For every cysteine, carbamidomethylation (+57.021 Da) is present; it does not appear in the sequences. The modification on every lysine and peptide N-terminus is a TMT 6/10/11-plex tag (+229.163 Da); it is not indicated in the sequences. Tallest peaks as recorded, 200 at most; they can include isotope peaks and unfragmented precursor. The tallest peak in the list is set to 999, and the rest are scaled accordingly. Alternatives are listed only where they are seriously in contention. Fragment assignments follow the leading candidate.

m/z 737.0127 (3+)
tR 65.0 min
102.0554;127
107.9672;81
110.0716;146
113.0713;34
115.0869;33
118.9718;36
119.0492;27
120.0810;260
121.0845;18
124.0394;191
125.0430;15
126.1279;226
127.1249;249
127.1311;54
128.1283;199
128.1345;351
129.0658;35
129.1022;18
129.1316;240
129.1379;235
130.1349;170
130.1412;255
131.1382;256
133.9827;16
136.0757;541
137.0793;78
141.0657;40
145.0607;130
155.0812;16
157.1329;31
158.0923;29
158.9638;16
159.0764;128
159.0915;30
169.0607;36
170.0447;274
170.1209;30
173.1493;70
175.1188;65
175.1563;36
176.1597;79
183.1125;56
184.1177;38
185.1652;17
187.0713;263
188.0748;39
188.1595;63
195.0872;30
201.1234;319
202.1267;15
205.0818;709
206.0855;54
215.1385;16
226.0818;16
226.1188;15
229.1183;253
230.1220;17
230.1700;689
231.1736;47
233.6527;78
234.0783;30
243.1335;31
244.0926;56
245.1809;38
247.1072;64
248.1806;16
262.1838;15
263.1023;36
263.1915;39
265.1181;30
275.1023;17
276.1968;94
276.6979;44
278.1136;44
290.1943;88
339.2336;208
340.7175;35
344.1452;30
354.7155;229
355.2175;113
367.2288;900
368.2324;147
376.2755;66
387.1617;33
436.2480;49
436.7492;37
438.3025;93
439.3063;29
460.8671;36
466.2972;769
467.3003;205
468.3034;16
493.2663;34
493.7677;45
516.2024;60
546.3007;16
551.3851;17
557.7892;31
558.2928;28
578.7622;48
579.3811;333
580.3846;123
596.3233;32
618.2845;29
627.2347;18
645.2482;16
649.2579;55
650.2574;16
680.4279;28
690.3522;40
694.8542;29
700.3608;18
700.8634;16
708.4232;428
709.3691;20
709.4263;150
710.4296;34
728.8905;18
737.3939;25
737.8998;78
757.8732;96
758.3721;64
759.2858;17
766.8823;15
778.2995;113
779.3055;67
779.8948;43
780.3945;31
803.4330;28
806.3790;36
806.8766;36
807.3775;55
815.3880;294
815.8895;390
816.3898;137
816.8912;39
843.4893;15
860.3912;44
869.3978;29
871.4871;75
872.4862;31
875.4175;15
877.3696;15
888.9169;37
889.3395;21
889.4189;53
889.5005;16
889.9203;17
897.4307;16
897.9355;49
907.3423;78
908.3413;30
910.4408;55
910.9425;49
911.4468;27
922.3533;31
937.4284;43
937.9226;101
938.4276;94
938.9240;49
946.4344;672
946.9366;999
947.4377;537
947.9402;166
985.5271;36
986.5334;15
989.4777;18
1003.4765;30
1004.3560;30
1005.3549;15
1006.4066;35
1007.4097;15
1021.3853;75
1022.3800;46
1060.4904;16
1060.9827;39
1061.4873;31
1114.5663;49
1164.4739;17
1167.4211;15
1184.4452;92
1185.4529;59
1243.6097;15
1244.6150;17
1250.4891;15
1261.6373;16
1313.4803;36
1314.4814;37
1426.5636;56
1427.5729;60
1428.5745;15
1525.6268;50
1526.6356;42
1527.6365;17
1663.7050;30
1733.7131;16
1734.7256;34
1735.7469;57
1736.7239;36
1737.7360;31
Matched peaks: 102.06 [Imm-E] | 110.07 [Imm-H] | 120.08 [Imm-F] | 121.08 [Imm-F 13C] | 126.13 [reporter ion] | 127.12 [reporter ion] | 127.13 [reporter ion] | 128.13 [reporter ion] | 128.13 [reporter ion] | 129.13 [reporter ion] | 129.14 [reporter ion] | 130.13 [reporter ion] | 130.14 [reporter ion] | 131.14 [reporter ion] | 136.08 [Imm-Y] | 137.08 [Imm-Y 13C] | 187.07 [y2-H2O] | 188.07 [y2-H2O 13C] | 201.12 [int. DL-CO] | 202.13 [int. DL-CO 13C] | 205.08 [y2] | 206.09 [y2 13C] | 215.14 [int. LE-CO] | 226.08 [int. NE-H2O] | 229.12 [int. DL] | 230.12 [int. DL 13C] | 230.17 [whole tag] | 231.17 [whole tag 13C] | 233.65 [b2++] | 243.13 [int. LE] | 244.09 [int. NE] | 263.10 [int. DF] | 278.11 [int. YN] | 290.19 [b3++] | 339.23 [a1] | 344.15 [int. DLD] | 354.72 [b4++] | 355.22 [b4++ 13C] | 367.23 [b1] | 368.23 [b1 13C] | 387.16 [int. RDD] | 436.25 [b5++] | 436.75 [b5++ 13C] | 438.30 [a2] | 439.31 [a2 13C] | 466.30 [b2] | 467.30 [b2 13C] | 468.30 [b2 13C2] | 493.27 [b6++] | 516.20 [int. ERDD] | 551.39 [a3] | 557.79 [b7++] | 558.29 [b7++ 13C] | 579.38 [b3] | 580.38 [b3 13C] | 680.43 [a4] | 700.36 [b9++] | 700.86 [b9++ 13C] | 708.42 [b4] | 709.43 [b4 13C] | 710.43 [b4 13C2] | 757.87 [b10++] | 758.37 [b10++ 13C] | 806.38 [b11-H2O++] | 806.88 [b11-H2O++ 13C] | 807.38 [b11-H2O++ 13C2] | 815.39 [b11++] | 815.89 [b11++ 13C] | 816.39 [b11++ 13C2] | 816.89 [b11++ 13C3] | 843.49 [a5] | 871.49 [b5] | 872.49 [b5 13C] | 888.92 [b12++] | 889.42 [b12++ 13C] | 889.92 [b12++ 13C2] | 937.43 [b13-H2O++] | 937.92 [b13-NH3++] | 938.43 [b13-NH3++ 13C] | 938.92 [b13-NH3++ 13C2] | 946.43 [b13++] | 946.94 [b13++ 13C] | 947.44 [b13++ 13C2] | 947.94 [b13++ 13C3] | 985.53 [b6] | 986.53 [b6 13C] | 1060.49 [b15++] | 1114.57 [b7] | 1243.61 [b8] | 1244.62 [b8 13C]
Peptide: HVLEYNEERDDFDLDA - very strong
Modified residues: only the fixed ones
Calculated mass: 2208.0174 Da
Matched intensity: 76%
Backbone bonds with an ion: 15 of 15
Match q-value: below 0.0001
Residues whose order the peaks leave open: none

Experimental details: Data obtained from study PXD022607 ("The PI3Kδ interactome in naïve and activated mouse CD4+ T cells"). Species of origin: Mus musculus. Sample details: material: CD4+ T cell blasts; extract: streptavidin affinity purification; mixed: p110δ-AviTag vs control pull-down, unstimulated vs TCR-stimulated. Digest: trypsin. The fragmentation method was HCD, and the measurements were made on Q Exactive Plus.